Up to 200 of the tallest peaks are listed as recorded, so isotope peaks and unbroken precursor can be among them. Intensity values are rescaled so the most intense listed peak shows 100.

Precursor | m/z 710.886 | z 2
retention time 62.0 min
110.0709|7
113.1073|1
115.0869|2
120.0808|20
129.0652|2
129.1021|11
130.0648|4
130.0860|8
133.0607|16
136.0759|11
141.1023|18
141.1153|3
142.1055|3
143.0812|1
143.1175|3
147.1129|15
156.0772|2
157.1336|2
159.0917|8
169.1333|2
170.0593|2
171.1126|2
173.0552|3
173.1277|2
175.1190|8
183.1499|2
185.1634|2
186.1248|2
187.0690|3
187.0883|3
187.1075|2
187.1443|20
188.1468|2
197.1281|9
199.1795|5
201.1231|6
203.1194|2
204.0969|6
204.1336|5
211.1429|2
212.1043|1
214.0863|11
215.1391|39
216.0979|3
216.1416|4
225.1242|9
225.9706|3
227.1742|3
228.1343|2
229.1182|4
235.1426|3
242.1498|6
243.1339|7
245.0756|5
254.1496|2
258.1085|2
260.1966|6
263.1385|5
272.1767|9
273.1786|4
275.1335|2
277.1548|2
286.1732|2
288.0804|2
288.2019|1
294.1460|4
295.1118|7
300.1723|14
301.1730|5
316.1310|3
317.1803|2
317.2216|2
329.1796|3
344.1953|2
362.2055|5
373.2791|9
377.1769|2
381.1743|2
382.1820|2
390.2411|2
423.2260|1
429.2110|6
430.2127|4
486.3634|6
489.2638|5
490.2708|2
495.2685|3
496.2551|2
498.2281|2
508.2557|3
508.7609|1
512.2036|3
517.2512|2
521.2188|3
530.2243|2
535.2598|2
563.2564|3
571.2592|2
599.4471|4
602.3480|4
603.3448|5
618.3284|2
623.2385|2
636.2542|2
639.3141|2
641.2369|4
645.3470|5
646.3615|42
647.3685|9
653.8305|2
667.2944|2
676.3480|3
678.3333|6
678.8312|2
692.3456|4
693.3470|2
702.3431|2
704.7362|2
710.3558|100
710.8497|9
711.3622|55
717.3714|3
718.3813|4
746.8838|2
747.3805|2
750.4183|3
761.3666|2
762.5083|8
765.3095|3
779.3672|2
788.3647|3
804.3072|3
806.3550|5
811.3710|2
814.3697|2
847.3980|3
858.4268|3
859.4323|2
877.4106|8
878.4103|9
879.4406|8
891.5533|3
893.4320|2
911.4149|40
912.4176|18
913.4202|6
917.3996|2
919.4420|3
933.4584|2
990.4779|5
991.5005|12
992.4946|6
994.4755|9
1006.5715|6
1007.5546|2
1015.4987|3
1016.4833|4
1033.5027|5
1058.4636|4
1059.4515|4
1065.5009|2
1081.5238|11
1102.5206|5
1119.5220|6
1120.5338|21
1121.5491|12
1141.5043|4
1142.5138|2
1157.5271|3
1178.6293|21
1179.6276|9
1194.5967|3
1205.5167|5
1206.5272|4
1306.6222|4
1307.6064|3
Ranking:
1. ELGDDEYLIIIK (strong, 90%)
Molecular formula: C65H105N13O22
Theoretical neutral mass: 1419.7497 Da
Share of listed intensity explained: 22%
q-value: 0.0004
Order not shown by the fragments: G3-D4
Identified fragments:
mz,ion
129.10,y1-H2O
130.09,y1-NH3
136.08,imm Y
147.11,y1
215.14,a2
216.14,a2 iso1
225.12,b2-H2O
243.13,b2
260.20,y2
288.08,internal-GDD
373.28,y3
390.24,internal-YLI
486.36,y4
512.20,b5-H2O
599.45,y5
641.24,b6-H2O
646.36,y11^2
762.51,y6
804.31,b7-H2O
891.55,y7
1006.57,y8
1178.63,y10
1179.63,y10 iso1
Likely interfering peptide: LDISDEFSEVIR (2+), giving y1 175.12, b2 229.12, y2 288.20, y5 603.34, y6 750.42, y8 994.48, y10 1194.60

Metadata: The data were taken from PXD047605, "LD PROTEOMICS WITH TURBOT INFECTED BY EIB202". The sample derives from Scophthalmus maximus. Sample details: material: liver lipid droplets; time: 48 hours post-injection; treatment: PBS injection (control). Proteolysis was carried out with trypsin. Fragmentation was carried out by HCD, with Q Exactive HF as the instrument.